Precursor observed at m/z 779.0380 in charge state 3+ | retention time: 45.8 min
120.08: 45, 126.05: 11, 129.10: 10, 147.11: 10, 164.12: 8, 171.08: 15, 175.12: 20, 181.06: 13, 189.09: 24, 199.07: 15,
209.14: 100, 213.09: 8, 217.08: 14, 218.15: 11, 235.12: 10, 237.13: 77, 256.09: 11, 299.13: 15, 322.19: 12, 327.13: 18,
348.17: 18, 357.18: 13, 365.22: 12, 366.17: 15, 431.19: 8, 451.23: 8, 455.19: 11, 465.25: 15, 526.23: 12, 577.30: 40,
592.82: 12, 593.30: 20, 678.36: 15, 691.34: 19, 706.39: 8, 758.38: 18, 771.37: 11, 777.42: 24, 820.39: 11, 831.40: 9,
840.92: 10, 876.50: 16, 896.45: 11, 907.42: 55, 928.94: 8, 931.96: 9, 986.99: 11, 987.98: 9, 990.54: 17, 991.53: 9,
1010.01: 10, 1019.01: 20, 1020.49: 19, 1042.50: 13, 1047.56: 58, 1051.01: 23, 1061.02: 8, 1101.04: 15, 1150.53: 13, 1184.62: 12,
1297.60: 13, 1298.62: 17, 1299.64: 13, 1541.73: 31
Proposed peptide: ESGAQAIHPGYGFLSENPDFAK
Match probability: 99%
Elemental formula: C105H151N27O34
Calculated mass: 2334.0917 Da
Backbone bonds with an ion: 12 of 21
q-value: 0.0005
Protein's organism: Legionella pneumophila
Observed mass: 2334.092 Da
Order not shown by the fragments: E1-S2, G3-Q5, I7-H8, P9-F13, P18-D19
Peaks accounted for:
147.11  y1
218.15  y2
365.22  y3
577.30  y5
691.34  y6
820.39  y7
907.42  y8
1020.49  y9
1541.73  y14
771.37  y14 2+
896.45  y16 2+
931.96  y17 2+
217.08  b2
129.10  y1-H2O
831.40  y15-NH3 2+
986.99  y18-H2O 2+
1051.01  y20-H2O 2+
199.07  b2-H2O
256.09  b3-H2O
327.13  b4-H2O
455.19  b5-H2O
526.23  b6-H2O
1150.53  b12-H2O
1297.60  b13-H2O
189.09  a2
322.19  int(AIH)
431.19  int(PDFA)
120.08  imm. F
Apparently also in the isolation window: HVEVQIM(ox)ADNHGNVVNLFER (3+), giving y1 175.12, b2 237.13, y3 451.23, b4 465.25, b5 593.30, y5 678.36, b6 706.39, y7 876.50, y8 990.54, y9 1047.56, y10 1184.62

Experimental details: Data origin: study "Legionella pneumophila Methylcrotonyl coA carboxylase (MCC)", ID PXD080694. The study's record names Legionella pneumophila subsp. pneumophila and Legionella pneumophila subsp. pneumophila str. Philadelphia 1. StrepXT affinity purification, SDS-PAGE, gel band excision, digestion, LC-MS/MS on Orbitrap Exploris 240. The sample: strain: Philadelphia 1 (ATCC 33152); extract: StrepXT affinity purification, SDS-PAGE gel band. Proteolytic enzyme: trypsin. Analysis was carried out on Orbitrap Exploris 240.